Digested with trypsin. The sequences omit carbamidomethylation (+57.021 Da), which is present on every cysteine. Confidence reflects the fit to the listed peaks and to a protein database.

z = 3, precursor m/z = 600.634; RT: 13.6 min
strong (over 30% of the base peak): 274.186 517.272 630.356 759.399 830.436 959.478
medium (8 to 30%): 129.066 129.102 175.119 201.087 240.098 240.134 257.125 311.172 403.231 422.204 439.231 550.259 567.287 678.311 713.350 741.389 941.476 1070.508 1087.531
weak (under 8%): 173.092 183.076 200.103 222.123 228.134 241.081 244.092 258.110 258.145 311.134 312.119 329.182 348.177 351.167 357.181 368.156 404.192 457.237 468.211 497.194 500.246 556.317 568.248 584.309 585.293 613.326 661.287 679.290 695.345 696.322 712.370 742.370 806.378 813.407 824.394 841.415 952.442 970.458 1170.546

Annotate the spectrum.
175.119 = y_1 +R, 274.186 = y_2 +V, 403.231 = y_3 +E, 517.272 = y_4 +N, 630.356 = y_5 +L, 759.399 = y_6 +E, 830.436 = y_7 +A, 959.478 = y_8 +E, 1087.531 = y_9 +Q, 258.145 = b_2 +EK, 329.182 = b_3 +A, 457.237 = b_4 +Q, 585.293 = b_5 +Q, 713.350 = b_6 +Q, 357.181 = b_6++, 841.415 = b_7 +Q, 970.458 = b_8 +E, 1170.546 = b_10 +AE, 500.246 = y_4-NH3, 613.326 = y_5-NH3, 741.389 = y_6-H2O, 742.370 = y_6-NH3, 941.476 = y_8-H2O, 1070.508 = y_9-NH3, 240.134 = b_2-H2O, 311.172 = b_3-H2O, 439.231 = b_4-H2O, 567.287 = b_5-H2O, 695.345 = b_6-H2O, 696.322 = b_6-NH3, 348.177 = b_6-H2O++, 824.394 = b_7-NH3, 952.442 = b_8-H2O, 173.092 = int EA-CO, 183.076 = int EA-H2O, 200.103 = int AQ, 201.087 = int EA, 228.134 = int LN, 240.098 = int QE-H2O, 244.092 = int NE, 257.125 = int QQ, 258.110 = int QE

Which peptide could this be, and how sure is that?
EKAQQQQEAELNEVR [confident, 99%]

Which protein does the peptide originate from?
Structural maintenance of chromosomes protein (SMACR_01999, A0A8S8ZS30), residues 320 to 334.

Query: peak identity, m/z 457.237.
The peak at m/z 457.237 is the ion b_4, which here means the first 4 residues (EKAQ), charge 1+.

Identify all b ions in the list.
b2, b3, b4, b5, b6, b7, b8 and b10.